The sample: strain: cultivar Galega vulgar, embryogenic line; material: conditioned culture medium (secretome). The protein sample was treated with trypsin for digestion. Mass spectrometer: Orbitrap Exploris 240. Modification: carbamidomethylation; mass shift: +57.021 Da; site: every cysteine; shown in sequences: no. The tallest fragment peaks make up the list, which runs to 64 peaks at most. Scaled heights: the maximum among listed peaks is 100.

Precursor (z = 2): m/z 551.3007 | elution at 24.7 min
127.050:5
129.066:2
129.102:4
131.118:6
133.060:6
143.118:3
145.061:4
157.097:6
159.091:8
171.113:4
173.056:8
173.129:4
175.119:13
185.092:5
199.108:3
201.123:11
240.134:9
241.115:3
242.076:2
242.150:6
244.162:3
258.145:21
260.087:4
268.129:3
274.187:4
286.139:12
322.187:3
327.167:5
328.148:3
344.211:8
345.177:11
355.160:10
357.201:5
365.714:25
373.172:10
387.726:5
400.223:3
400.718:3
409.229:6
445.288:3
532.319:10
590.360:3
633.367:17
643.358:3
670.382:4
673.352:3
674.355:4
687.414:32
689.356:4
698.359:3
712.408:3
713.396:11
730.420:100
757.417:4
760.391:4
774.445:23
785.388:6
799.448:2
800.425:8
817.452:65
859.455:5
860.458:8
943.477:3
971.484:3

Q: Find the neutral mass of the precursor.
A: 1100.587 Da, which is the difference m/z − 1.00728 multiplied by 2.

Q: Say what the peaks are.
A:
- 175.119: y1 +R
- 274.187: y2 +V
- 445.288: y3 +K[Carbamyl]
- 532.319: y4 +S
- 633.367: y5 +T
- 730.420: y6 +P
- 365.714: y6^2+
- 817.452: y7 +S
- 409.229: y7^2+
- 712.408: y6-18
- 713.396: y6-17
- 357.201: y6-17^2+
- 799.448: y7-18
- 800.425: y7-17
- 400.223: y7-18^2+
- 400.718: y7-17^2+
- 268.129: b3-17
- 355.160: b4-17
- 143.118: int GI-28
- 157.097: int SP-28
- 171.113: int GI
- 173.129: int IS-28
- 185.092: int SP
- 199.108: int PT
- 201.123: int IS
- 240.134: int GIS-18
- 258.145: int GIS
- 286.139: int SPT
- 373.172: int SPTS

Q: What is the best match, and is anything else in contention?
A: NGISPTSK[Carbamyl]VR (high)

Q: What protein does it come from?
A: Alpha-amylase (OLEA9_A096404, A0A8S0RI73), residues 366 to 375 (other genes whose proteins hold it: 1).